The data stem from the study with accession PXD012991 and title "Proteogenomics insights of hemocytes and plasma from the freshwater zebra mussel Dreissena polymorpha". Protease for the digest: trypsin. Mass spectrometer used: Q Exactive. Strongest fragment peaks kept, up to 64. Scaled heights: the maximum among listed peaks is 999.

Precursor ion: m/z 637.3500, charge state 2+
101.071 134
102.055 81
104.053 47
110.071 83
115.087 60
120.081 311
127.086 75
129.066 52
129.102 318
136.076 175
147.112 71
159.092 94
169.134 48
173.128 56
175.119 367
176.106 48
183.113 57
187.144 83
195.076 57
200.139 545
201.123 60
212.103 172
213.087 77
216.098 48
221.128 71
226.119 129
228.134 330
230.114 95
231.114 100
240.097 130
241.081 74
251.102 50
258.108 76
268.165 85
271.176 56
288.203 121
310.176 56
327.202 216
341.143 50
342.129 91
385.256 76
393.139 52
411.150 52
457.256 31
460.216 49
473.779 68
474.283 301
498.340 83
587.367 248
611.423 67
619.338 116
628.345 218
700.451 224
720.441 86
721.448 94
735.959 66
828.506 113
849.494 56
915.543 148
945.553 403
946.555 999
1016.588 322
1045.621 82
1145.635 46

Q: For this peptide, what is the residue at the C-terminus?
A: Arginine [R].

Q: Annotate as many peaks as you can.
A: {"y1": 175.119, "y2": 288.203, "y3": 474.283, "y4": 587.367, "y5": 700.451, "y6": 828.506, "y7": 915.543, "y8": 1016.588, "y9": 1145.635, "b2": 258.108, "y2-NH3": 271.176, "y3-NH3": 457.256, "b2-H2O": 240.097, "b2-NH3": 241.081, "b3-H2O": 341.143, "b3-NH3": 342.129, "a1": 101.071, "a2": 230.114, "precursor-H2O^2+": 628.345, "immonium E": 102.055, "immonium W": 159.092}

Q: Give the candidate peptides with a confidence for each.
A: QETSQLLWIR
Conf.: near certain

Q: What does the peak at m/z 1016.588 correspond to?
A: m/z 1016.588 is identified as y8, representing the last 8 residues (TSQLLWIR), charge 1+.

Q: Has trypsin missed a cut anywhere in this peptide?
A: No, none.

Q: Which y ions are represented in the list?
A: y1, y2, y3, y4, y5, y6, y7, y8 and y9.